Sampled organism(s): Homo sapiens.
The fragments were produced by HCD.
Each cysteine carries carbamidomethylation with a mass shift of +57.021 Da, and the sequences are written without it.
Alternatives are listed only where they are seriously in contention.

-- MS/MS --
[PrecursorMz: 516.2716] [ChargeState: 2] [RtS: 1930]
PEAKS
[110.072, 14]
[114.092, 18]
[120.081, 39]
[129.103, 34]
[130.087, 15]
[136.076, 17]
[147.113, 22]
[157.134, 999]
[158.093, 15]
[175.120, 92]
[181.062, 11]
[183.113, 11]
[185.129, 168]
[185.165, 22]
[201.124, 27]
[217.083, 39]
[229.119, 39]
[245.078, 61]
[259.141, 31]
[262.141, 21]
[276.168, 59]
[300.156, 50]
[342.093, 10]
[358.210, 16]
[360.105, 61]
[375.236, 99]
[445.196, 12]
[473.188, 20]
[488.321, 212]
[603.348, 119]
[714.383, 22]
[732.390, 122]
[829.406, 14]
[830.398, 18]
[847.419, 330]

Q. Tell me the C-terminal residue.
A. The residue is arginine (R).

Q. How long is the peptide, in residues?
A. It has 9 residues.

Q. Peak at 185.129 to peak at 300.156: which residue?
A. It works out to 115.027, which fits aspartate (D) (residue mass 115.027).

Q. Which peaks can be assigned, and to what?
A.
y1	175.120
y2	276.168
y3	375.236
y4	488.321
y5	603.348
y6	732.390
y7	847.419
b2	185.129
b3	300.156
y1-NH3	158.093
y2-NH3	259.141
y3-NH3	358.210
y6-H2O	714.383
y7-H2O	829.406
y7-NH3	830.398
a2	157.134
internal VT-H2O	183.113
internal VT	201.124
internal DE-CO	217.083
internal ID	229.119
internal DE	245.078
internal DED-H2O	342.093
internal DED	360.105
internal IDED	473.188

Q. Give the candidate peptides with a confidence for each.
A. AIDEDIVTR
Match confidence: 99%

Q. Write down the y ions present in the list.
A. y1, y2, y3, y4, y5, y6 and y7.

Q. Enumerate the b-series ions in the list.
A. b2 and b3.